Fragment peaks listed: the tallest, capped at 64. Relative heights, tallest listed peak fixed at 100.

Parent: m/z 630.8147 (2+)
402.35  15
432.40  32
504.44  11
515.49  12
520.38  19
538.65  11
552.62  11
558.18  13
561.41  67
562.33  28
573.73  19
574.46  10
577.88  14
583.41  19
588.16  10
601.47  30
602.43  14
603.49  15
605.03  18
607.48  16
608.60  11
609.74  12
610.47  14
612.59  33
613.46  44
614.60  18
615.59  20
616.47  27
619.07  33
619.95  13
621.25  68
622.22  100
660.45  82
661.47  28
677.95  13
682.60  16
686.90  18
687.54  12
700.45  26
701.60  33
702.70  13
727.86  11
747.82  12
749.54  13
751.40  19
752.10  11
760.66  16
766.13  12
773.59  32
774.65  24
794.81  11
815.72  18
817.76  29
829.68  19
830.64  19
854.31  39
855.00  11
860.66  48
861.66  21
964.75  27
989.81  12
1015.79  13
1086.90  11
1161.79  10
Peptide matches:
1. VGDESLVEWAR	99%
Modified residues: none
Molecular formula: C55H85N15O19
Mass error: +0.2 ppm
Share of listed intensity explained: 38%
Backbone bonds with an ion: 6 of 10
Residues whose order the peaks leave open: G2-E4, W9-R11
Peak labels:
mz,ion
432.40,y3
561.41,y4
562.33,y4 M+1
583.41,b6-H2O
601.47,b6
602.43,b6 M+1
622.22,p-H2O^2+
660.45,y5
661.47,y5 M+1
700.45,b7
773.59,y6
829.68,b8
860.66,y7
861.66,y7 M+1
1161.79,y10

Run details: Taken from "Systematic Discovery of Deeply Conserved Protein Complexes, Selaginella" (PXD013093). The sample material stems from Selaginella moellendorffii. Experimental condition: run type: fraction series; material: green tissue; extract: native protein extract, size exclusion chromatography; fraction: SEC fraction 05. Protease used: trypsin. Recorded on Orbitrap Fusion Lumos. Low-resolution MS/MS; allow 0.5 m/z on fragment masses.